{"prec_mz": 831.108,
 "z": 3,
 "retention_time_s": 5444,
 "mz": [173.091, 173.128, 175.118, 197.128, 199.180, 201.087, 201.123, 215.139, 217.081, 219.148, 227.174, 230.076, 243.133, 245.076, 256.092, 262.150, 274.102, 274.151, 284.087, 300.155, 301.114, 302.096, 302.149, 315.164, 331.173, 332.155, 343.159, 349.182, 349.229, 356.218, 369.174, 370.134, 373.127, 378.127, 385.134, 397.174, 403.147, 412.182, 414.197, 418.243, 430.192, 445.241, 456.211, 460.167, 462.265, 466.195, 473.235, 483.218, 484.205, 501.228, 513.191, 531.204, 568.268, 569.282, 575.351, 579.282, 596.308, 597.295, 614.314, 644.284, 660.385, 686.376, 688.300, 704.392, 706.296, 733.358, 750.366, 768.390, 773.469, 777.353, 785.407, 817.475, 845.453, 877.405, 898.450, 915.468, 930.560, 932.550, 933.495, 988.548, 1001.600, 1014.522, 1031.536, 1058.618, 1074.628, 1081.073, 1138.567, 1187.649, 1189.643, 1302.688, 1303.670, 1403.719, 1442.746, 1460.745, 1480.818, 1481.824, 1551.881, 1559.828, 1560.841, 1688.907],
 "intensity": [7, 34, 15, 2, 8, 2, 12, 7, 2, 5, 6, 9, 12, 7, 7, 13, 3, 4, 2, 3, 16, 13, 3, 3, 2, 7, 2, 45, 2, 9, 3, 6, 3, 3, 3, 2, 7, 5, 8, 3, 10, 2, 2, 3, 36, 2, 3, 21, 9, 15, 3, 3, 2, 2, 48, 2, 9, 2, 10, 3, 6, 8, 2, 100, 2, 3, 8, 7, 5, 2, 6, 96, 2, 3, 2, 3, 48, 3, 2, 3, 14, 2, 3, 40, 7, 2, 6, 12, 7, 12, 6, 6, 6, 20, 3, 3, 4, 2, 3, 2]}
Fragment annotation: none
Best candidate: unidentified

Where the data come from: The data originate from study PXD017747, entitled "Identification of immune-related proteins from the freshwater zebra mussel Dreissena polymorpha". The origin of the sample is Dreissena polymorpha. Enzyme used for proteolysis: trypsin. The data come from Q Exactive HF.